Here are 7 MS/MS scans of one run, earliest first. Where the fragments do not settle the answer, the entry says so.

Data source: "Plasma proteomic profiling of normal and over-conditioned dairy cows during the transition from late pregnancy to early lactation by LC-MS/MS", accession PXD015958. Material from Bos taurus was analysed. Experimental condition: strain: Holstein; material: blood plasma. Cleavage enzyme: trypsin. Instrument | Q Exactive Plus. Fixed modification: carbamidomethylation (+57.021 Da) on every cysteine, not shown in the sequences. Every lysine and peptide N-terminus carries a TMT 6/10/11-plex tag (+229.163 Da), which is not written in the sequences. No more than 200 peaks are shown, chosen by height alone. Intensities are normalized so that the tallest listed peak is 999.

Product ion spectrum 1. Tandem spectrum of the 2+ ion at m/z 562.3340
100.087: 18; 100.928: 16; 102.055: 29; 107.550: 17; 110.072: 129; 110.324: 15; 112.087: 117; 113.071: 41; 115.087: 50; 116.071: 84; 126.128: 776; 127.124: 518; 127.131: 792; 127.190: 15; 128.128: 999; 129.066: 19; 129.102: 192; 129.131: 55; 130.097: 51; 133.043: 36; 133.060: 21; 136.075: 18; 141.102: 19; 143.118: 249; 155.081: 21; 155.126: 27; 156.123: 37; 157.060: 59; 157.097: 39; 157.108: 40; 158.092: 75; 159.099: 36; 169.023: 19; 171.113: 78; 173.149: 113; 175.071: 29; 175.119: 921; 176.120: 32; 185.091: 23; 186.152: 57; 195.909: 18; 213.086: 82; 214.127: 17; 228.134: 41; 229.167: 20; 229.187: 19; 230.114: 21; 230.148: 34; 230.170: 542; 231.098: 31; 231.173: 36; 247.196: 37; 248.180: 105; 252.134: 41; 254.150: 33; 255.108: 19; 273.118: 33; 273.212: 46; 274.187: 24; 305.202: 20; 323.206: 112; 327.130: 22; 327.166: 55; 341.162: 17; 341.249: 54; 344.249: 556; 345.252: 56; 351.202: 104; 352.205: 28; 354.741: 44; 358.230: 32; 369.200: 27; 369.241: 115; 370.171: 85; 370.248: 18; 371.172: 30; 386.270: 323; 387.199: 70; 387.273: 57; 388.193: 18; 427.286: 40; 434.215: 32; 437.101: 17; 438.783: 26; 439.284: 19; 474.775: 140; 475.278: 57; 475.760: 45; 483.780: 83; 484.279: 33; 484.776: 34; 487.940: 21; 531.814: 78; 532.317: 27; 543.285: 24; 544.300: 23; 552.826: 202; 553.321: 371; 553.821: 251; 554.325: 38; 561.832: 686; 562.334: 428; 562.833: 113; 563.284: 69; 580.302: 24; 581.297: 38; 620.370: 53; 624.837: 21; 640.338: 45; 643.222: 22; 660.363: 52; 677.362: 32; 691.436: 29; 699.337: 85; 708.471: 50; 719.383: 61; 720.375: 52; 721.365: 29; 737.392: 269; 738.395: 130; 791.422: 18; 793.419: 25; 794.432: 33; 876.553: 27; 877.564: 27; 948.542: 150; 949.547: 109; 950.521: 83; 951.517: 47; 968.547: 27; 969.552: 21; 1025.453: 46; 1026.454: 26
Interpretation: RPPGVPDR picked at isotope +1
Confidence in the match: high, 95%
From protein: Ig-like domain-containing protein (A0A3Q1MBT3); Residues the ladder does not order: G4-V5, P6-D7
Ion assignments:
| m/z | ion |
|---|---|
| 175.119 | y1 +R |
| 387.199 | y3 +PD |
| 543.285 | y5 +GV |
| 640.338 | y6 +P |
| 737.392 | y7 +P |
| 369.200 | y7^2 |
| 386.270 | b1 +R |
| 948.542 | b7 |
| 474.775 | b7^2 |
| 157.108 | y1-H2O |
| 158.092 | y1-NH3 |
| 273.118 | y2-NH3 |
| 370.171 | y3-NH3 |
| 719.383 | y7-H2O |
| 620.370 | b4-NH3 |
| 552.826 | precursor-H2O^2 |
| 553.321 | precursor-NH3^2 |
| 561.832 | precursor^2 |
| 252.134 | internal PPG |
| 254.150 | internal PGV |
| 351.202 | internal PPGV |
| 563.284 | internal PPGVPD |
| 112.087 | imm. R-NH3 |
| 230.170 | tag ion |
| 126.128 | reporter ion |
| 127.124 | reporter ion |
| 127.131 | reporter ion |
| 128.128 | reporter ion |
| 129.131 | reporter ion |
| 176.120 | y1 iso1 |
| 231.173 | tag ion iso1 |
| 352.205 | internal PPGV iso1 |
| 371.172 | y3-NH3 iso1 |
| 387.273 | b1 iso1 |
| 475.278 | b7^2 iso1 |
| 553.821 | precursor-NH3^2 iso1 |
| 554.325 | precursor-NH3^2 iso2 |
| 562.334 | precursor^2 iso1 |
| 562.833 | precursor^2 iso2 |
| 738.395 | y7 iso1 |
| 949.547 | b7 iso1 |

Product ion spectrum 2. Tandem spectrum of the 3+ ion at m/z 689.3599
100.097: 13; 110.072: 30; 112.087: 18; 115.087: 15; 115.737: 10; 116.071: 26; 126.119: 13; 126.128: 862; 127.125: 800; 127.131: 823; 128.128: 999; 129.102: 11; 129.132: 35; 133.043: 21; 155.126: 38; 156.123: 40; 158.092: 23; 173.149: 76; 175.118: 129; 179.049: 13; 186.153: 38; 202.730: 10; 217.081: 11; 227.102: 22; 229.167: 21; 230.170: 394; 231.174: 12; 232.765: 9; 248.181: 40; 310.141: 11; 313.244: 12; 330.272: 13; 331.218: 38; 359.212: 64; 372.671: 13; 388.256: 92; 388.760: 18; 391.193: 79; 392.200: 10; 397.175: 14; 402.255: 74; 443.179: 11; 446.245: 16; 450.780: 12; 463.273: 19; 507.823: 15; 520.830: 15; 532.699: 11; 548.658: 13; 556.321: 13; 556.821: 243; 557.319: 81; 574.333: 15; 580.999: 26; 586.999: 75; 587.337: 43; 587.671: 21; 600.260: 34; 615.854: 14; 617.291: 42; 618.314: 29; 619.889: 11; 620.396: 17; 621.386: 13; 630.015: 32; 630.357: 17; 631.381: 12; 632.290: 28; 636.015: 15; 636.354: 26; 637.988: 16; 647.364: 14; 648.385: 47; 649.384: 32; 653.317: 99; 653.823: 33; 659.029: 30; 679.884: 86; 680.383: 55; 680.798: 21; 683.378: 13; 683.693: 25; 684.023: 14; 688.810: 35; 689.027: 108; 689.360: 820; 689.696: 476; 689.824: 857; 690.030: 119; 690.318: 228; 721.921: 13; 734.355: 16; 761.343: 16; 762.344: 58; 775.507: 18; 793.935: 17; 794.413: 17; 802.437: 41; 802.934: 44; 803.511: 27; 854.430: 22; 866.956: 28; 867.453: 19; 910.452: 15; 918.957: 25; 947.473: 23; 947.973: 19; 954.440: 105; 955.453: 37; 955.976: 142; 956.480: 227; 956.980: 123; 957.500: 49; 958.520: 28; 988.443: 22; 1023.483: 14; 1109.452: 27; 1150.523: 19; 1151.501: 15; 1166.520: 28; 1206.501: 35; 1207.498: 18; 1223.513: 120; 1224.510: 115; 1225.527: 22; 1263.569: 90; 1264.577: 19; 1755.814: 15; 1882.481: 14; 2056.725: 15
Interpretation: ESKPPDSSKDEC
Confidence in the match: high, 95%
From protein: Serotransferrin (TF, Q29443); Residues the ladder does not order: P5-D6, S7-E11
Ion assignments:
| m/z | ion |
|---|---|
| 179.049 | y1 +C |
| 954.440 | y6 |
| 1166.520 | y8 +PD |
| 1263.569 | y9 +P |
| 632.290 | y9^2 |
| 854.430 | y11^2 +SK |
| 359.212 | b1 +E |
| 446.245 | b2 +S |
| 803.511 | b3 +K |
| 402.255 | b3^2 |
| 450.780 | b4^2 +P |
| 556.821 | b6^2 +PD |
| 331.218 | a1 |
| 775.507 | a3 |
| 683.693 | precursor-NH3^3 |
| 689.360 | precursor^3 |
| 310.141 | internal PPD |
| 397.175 | internal PPDS |
| 133.043 | imm. C(cam) |
| 230.170 | tag ion |
| 126.119 | reporter ion |
| 126.128 | reporter ion |
| 127.125 | reporter ion |
| 127.131 | reporter ion |
| 128.128 | reporter ion |
| 129.132 | reporter ion |
| 231.174 | tag ion iso1 |
| 557.319 | b6^2 iso1 |
| 684.023 | precursor-NH3^3 iso1 |
| 689.696 | precursor^3 iso1 |
| 690.030 | precursor^3 iso2 |
| 1264.577 | y9 iso1 |

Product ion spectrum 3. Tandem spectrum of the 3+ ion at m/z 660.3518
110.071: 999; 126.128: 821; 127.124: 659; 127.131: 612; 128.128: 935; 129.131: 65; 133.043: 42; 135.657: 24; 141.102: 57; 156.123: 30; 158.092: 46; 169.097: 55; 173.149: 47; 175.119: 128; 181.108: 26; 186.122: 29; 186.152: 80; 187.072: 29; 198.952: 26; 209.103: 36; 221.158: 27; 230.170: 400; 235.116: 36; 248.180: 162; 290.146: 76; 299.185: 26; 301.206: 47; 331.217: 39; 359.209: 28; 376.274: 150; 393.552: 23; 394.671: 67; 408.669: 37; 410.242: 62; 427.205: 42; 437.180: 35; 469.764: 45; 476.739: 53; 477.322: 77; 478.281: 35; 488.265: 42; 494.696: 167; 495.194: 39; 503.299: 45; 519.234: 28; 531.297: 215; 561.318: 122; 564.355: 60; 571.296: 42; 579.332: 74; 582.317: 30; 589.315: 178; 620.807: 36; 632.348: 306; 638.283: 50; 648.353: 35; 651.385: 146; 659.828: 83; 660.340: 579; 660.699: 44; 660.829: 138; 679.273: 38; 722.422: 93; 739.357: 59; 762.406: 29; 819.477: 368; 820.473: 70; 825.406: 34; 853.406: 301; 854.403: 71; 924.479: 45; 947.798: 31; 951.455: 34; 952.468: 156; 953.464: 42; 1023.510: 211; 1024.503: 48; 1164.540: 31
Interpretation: TFTCNVAHPASSTK
Confidence in the match: very high, 99%
Residues the ladder does not order: none
Ion assignments:
| m/z | ion |
|---|---|
| 376.274 | y1 +K |
| 477.322 | y2 +T |
| 564.355 | y3 +S |
| 651.385 | y4 +S |
| 722.422 | y5 +A |
| 819.477 | y6 +P |
| 410.242 | y6^2 |
| 331.217 | b1 +T |
| 478.281 | b2 +F |
| 579.332 | b3 +T |
| 739.357 | b4 +C |
| 853.406 | b5 +N |
| 952.468 | b6 +V |
| 1023.510 | b7 +A |
| 469.764 | y7-H2O^2 |
| 561.318 | b3-H2O |
| 620.807 | b9-NH3^2 |
| 825.406 | a5 |
| 924.479 | a6 |
| 141.102 | internal PA-CO |
| 169.097 | internal PA |
| 181.108 | internal AH-CO |
| 209.103 | internal AH |
| 235.116 | internal HP |
| 110.071 | imm. H |
| 133.043 | imm. C(cam) |
| 230.170 | tag ion |
| 126.128 | reporter ion |
| 127.124 | reporter ion |
| 127.131 | reporter ion |
| 128.128 | reporter ion |
| 129.131 | reporter ion |
| 820.473 | y6 iso1 |
| 854.403 | b5 iso1 |
| 953.464 | b6 iso1 |

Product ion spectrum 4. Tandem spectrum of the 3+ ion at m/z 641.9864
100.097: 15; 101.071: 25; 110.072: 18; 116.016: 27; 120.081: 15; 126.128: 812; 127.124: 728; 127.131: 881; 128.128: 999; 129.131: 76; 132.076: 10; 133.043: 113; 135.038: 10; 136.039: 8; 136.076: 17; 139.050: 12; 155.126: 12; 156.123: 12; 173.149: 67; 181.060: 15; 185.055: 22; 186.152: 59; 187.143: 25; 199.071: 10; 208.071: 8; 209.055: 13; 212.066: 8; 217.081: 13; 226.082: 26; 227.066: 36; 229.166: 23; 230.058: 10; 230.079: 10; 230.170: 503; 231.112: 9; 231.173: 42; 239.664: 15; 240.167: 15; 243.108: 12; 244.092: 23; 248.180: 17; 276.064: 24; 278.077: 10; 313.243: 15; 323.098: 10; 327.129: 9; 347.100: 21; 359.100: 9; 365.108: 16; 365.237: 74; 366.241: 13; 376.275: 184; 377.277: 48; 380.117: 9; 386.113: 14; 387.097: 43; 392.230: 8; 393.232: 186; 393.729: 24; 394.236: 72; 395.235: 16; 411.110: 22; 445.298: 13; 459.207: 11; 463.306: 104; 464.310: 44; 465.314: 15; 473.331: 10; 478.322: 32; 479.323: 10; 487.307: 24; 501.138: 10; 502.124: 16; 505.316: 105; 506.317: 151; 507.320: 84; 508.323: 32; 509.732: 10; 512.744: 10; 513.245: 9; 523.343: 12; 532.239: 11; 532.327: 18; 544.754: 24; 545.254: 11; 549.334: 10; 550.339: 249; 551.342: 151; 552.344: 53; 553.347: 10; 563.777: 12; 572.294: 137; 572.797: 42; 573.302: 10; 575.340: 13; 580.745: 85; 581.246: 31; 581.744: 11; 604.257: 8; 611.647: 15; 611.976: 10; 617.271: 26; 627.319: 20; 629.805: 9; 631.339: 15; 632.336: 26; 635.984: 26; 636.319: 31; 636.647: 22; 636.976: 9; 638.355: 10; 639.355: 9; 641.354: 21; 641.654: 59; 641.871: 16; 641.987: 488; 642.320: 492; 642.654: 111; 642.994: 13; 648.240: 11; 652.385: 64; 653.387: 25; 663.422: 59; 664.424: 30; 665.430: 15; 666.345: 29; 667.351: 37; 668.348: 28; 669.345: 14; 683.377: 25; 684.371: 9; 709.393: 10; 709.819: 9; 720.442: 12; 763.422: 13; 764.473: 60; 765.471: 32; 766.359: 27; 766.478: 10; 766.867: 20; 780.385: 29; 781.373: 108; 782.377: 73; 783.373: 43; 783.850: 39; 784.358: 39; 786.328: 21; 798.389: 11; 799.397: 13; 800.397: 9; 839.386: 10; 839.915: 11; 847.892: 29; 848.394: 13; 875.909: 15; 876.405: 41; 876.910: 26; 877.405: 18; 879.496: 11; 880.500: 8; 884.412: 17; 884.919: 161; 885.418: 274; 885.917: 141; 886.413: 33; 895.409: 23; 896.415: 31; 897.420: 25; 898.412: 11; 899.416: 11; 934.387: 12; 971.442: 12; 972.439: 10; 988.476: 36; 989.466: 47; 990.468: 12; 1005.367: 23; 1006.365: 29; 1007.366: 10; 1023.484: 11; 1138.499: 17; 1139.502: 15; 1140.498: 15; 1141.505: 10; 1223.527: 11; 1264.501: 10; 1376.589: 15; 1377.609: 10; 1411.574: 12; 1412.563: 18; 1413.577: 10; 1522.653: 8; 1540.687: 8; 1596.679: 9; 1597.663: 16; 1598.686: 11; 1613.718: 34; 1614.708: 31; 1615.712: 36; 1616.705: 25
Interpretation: YICDNQDTISSK with a sodium ion in place of a proton (+21.982 Da); the site is not settled
Confidence in the match: high, 90%
From protein: Albumin (ALB, P02769)
Ion assignments:
| m/z | ion |
|---|---|
| 376.275 | y1 +K |
| 463.306 | y2 +S |
| 550.339 | y3 +S |
| 663.422 | y4 +I |
| 764.473 | y5 +T |
| 572.294 | y8^2 +NQD[Cation:Na] |
| 629.805 | y9^2 +D |
| 709.819 | y10^2 +C |
| 766.359 | y11^2 +I |
| 393.232 | b1 +Y |
| 506.317 | b2 +I |
| 666.345 | b3 +C |
| 781.373 | b4 +D |
| 895.409 | b5 +N |
| 1023.484 | b6 +Q |
| 445.298 | y2-H2O |
| 532.327 | y3-H2O |
| 563.777 | y8-NH3^2 |
| 365.237 | a1 |
| 478.322 | a2 |
| 638.355 | a3 |
| 635.984 | precursor-H2O^3 |
| 641.987 | precursor^3 |
| 380.117 | internal NQD[Cation:Na] |
| 101.071 | imm. Q |
| 133.043 | imm. C(cam) |
| 136.076 | imm. Y |
| 230.170 | tag ion |
| 126.128 | reporter ion |
| 127.124 | reporter ion |
| 127.131 | reporter ion |
| 128.128 | reporter ion |
| 129.131 | reporter ion |
| 231.173 | tag ion iso1 |
| 366.241 | a1 iso1 |
| 377.277 | y1 iso1 |
| 394.236 | b1 iso1 |
| 464.310 | y2 iso1 |
| 465.314 | y2 iso2 |
| 479.323 | a2 iso1 |
| 507.320 | b2 iso1 |
| 508.323 | b2 iso2 |
| 551.342 | y3 iso1 |
| 552.344 | y3 iso2 |
| 553.347 | y3 iso3 |
| 572.797 | y8^2 iso1 |
| 573.302 | y8^2 iso2 |
| 636.319 | precursor-H2O^3 iso1 |
| 642.320 | precursor^3 iso1 |
| 642.654 | precursor^3 iso2 |
| 642.994 | precursor^3 iso3 |
| 664.424 | y4 iso1 |
| 665.430 | y4 iso2 |
| 765.471 | y5 iso1 |
| 766.478 | y5 iso2 |
| 766.867 | y11^2 iso1 |
| 782.377 | b4 iso1 |
| 783.373 | b4 iso2 |

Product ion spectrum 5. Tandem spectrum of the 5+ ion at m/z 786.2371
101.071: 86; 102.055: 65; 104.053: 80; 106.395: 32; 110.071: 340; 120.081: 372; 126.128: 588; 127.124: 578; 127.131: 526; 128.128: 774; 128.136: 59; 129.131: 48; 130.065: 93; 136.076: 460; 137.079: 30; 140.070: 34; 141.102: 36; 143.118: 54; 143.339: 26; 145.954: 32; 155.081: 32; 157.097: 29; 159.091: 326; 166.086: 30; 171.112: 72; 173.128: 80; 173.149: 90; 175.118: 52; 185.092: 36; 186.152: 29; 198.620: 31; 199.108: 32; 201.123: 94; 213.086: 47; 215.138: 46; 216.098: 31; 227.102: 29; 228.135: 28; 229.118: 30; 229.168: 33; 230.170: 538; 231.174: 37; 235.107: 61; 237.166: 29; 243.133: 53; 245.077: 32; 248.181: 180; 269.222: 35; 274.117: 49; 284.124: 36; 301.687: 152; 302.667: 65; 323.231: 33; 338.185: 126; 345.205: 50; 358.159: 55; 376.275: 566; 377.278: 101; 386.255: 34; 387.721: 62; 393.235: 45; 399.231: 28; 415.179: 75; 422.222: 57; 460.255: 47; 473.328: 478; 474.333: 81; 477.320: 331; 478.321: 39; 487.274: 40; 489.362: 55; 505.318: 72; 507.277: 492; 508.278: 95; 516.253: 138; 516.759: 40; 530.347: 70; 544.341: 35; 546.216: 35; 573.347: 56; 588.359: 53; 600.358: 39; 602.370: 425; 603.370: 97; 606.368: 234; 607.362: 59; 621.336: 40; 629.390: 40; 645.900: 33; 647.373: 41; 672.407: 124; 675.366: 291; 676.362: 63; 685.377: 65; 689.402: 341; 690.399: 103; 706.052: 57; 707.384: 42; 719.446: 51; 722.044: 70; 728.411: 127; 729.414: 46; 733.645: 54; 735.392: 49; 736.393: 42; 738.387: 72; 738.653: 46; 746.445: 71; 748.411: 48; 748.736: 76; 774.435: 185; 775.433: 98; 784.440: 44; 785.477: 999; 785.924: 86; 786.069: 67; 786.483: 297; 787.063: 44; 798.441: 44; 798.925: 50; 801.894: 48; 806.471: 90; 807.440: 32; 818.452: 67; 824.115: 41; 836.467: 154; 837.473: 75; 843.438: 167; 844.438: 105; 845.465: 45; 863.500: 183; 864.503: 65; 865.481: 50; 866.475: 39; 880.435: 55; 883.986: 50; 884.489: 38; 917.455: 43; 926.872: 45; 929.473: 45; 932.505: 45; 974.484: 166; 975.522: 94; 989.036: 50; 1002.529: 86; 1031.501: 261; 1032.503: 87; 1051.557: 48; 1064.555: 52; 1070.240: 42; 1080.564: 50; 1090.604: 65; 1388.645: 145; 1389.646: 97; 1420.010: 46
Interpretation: YNPAVIDFEMKPIHEILQHTNLGSLETK picked at isotope +2
Confidence in the match: moderate, 80%
Could also be: YNPAVIDFEMKPIHEILQHTN[Deamidated]LGSLETK picked at isotope +1 [very low, 15%]; YNPAVIDFEMKPIHEILQ[Deamidated]HTNLGSLETK picked at isotope +1 [very low, 5%]
A deamidated peptide is hard to tell from a heavier isotope of the unmodified one.
From protein: Complement component 8, alpha polypeptide (C8A, Q2KIH5)
Ion assignments, assuming the first:
| m/z | ion |
|---|---|
| 376.275 | y1 +K |
| 477.320 | y2 +T |
| 606.368 | y3 +E |
| 719.446 | y4 +L |
| 806.471 | y5 +S |
| 863.500 | y6 +G |
| 707.384 | y27^5 |
| 393.235 | b1 +Y |
| 507.277 | b2 +N |
| 675.366 | b4 +PA |
| 774.435 | b5 +V |
| 1002.529 | b7 +ID |
| 883.986 | b11^2 |
| 932.505 | b12^2 +P |
| 989.036 | b13^2 +I |
| 748.411 | b15^3 +HE |
| 588.359 | y3-H2O |
| 647.373 | a4 |
| 101.071 | imm. Q |
| 102.055 | imm. E |
| 104.053 | imm. M |
| 110.071 | imm. H |
| 120.081 | imm. F |
| 136.076 | imm. Y |
| 230.170 | tag ion |
| 126.128 | reporter ion |
| 127.124 | reporter ion |
| 127.131 | reporter ion |
| 128.128 | reporter ion |
| 128.136 | reporter ion |
| 129.131 | reporter ion |
| 137.079 | imm. Y iso1 |
| 231.174 | tag ion iso1 |
| 377.278 | y1 iso1 |
| 478.321 | y2 iso1 |
| 508.278 | b2 iso1 |
| 775.433 | b5 iso1 |
| 864.503 | y6 iso1 |
| 884.489 | b11^2 iso1 |

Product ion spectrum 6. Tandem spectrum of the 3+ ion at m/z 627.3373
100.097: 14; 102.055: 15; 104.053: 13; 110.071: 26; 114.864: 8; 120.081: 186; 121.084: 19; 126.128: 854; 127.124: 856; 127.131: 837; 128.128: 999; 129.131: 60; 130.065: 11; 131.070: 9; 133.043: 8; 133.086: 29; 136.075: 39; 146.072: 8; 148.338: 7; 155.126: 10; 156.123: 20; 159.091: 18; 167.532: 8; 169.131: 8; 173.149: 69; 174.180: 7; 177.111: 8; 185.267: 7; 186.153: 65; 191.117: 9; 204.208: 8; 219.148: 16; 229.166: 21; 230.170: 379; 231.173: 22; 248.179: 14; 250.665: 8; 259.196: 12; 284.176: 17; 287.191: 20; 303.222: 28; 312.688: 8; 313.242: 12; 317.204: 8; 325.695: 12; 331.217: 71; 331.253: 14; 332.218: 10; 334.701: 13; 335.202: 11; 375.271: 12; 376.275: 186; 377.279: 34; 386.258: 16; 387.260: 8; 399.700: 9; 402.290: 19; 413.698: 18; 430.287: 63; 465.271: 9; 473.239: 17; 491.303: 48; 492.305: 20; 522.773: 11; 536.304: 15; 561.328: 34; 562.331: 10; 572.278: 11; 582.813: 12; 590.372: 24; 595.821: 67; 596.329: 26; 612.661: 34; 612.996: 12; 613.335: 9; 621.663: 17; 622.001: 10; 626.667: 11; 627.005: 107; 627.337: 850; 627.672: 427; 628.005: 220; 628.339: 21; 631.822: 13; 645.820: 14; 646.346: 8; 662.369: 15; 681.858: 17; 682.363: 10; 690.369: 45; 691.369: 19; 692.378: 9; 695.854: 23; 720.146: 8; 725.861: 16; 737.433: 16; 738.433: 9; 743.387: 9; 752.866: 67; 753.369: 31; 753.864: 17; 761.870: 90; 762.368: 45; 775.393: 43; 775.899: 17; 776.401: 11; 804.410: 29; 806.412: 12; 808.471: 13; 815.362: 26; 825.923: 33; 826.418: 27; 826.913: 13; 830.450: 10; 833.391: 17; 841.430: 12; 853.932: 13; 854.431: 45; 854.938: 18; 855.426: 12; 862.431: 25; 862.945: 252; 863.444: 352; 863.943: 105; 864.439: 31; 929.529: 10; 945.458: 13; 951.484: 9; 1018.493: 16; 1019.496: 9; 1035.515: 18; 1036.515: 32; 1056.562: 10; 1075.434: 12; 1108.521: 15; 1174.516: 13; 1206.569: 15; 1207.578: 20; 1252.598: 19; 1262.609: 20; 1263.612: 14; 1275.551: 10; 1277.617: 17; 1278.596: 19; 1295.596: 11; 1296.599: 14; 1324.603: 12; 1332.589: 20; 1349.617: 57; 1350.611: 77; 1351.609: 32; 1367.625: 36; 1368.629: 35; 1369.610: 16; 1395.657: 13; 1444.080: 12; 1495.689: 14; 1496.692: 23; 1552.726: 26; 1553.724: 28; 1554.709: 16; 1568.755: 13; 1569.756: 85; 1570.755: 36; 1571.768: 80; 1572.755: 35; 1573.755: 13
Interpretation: no confident match

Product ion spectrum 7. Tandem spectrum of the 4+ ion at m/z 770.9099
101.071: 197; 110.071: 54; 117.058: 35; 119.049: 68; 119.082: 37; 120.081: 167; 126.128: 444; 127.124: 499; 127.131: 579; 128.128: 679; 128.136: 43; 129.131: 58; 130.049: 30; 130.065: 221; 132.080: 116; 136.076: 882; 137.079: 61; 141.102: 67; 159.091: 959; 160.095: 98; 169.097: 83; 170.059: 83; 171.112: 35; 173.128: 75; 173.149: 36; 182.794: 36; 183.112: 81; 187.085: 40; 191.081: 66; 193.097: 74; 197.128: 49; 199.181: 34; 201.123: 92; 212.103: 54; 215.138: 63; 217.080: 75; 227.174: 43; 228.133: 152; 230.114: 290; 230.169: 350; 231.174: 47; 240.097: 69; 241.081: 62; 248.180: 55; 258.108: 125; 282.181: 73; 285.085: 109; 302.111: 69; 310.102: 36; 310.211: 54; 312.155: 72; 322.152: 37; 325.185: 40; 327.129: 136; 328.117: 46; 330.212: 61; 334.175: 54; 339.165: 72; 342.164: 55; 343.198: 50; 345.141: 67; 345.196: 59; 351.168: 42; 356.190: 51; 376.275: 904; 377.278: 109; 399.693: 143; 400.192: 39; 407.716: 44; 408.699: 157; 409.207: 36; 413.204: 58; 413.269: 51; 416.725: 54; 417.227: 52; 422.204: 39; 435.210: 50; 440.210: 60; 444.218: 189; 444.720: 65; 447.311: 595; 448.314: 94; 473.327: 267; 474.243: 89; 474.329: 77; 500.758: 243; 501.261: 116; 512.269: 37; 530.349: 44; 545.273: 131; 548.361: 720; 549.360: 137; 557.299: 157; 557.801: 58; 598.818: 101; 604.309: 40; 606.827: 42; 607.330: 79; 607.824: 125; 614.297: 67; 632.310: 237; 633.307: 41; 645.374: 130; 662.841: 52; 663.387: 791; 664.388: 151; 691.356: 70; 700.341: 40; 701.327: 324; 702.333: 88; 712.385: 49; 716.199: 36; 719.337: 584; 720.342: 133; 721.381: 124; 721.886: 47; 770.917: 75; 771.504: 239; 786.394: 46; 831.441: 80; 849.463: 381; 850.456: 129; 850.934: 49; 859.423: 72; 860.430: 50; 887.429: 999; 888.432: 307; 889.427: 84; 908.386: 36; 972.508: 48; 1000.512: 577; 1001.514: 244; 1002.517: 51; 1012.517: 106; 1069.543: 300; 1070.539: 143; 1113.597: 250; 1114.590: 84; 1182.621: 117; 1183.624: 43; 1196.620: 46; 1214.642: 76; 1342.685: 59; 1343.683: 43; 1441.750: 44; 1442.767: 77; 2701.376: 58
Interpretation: TFRGLDGHTPQPSEGRAAPGALGSGQAGR picked at isotope +3
Confidence in the match: low, 60%
Ion assignments:
| m/z | ion |
|---|---|
| 632.310 | y7 |
| 1113.597 | b8 |
| 557.299 | b8^2 |
| 1214.642 | b9 +T |
| 607.824 | b9^2 |
| 614.297 | y7-H2O |
| 512.269 | y12-H2O^2 |
| 1196.620 | b9-H2O |
| 598.818 | b9-H2O^2 |
| 101.071 | imm. Q |
| 110.071 | imm. H |
| 120.081 | imm. F |
| 230.169 | tag ion |
| 126.128 | reporter ion |
| 127.124 | reporter ion |
| 127.131 | reporter ion |
| 128.128 | reporter ion |
| 128.136 | reporter ion |
| 129.131 | reporter ion |
| 231.174 | tag ion iso1 |
| 557.801 | b8^2 iso1 |
| 633.307 | y7 iso1 |
| 1114.590 | b8 iso1 |